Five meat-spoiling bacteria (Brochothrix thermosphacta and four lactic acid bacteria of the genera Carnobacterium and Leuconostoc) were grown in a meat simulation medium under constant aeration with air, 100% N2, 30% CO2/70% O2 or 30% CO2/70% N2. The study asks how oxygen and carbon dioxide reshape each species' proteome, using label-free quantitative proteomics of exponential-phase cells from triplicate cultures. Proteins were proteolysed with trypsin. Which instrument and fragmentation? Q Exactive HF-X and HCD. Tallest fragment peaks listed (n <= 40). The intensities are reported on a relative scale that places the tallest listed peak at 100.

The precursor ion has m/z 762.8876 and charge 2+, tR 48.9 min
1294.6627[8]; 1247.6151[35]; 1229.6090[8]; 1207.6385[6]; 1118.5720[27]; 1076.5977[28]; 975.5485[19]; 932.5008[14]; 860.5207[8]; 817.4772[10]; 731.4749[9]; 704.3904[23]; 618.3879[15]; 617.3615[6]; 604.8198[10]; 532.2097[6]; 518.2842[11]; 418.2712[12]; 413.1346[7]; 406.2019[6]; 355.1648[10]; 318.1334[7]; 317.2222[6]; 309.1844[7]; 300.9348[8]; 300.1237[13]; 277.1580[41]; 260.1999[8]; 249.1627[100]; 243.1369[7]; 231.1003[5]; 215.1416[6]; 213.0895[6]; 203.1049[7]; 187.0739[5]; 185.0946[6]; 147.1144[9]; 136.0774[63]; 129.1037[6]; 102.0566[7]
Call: ETSMTDEITVTGLK (99%)
Mods: none | Formula: C63H109N15O26S | Calculated monoisotopic mass: 1523.7389 Da | Matched intensity: 31% | Bond coverage: 11 of 13 | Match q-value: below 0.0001
Fragment annotation:
1294.6627[8] = y12; 1247.6151[35] = ?; 1229.6090[8] = ?; 1207.6385[6] = y11; 1118.5720[27] = ?; 1076.5977[28] = y10; 975.5485[19] = y9; 932.5008[14] = ?; 860.5207[8] = y8; 817.4772[10] = ?; 731.4749[9] = y7; 704.3904[23] = ?; 618.3879[15] = y6; 617.3615[6] = ?; 604.8198[10] = ?; 532.2097[6] = b5-H2O; 518.2842[11] = ?; 418.2712[12] = y4; 413.1346[7] = ?; 406.2019[6] = ?; 355.1648[10] = ?; 318.1334[7] = b3; 317.2222[6] = y3; 309.1844[7] = ?; 300.9348[8] = ?; 300.1237[13] = b3-H2O; 277.1580[41] = ?; 260.1999[8] = y2; 249.1627[100] = ?; 243.1369[7] = ?; 231.1003[5] = b2; 215.1416[6] = ?; 213.0895[6] = b2-H2O; 203.1049[7] = a2; 187.0739[5] = ?; 185.0946[6] = ?; 147.1144[9] = y1; 136.0774[63] = ?; 129.1037[6] = y1-H2O; 102.0566[7] = a1
Further peaks fit a co-eluting peptide: YLEGEDISVEELK, charge 2, m/z 762.39; its peaks: b2 277.1580; b3 406.2019; y5 617.3615; y6 704.3904; y7 817.4772; y8 932.5008; y10 1118.5720; y11 1247.6151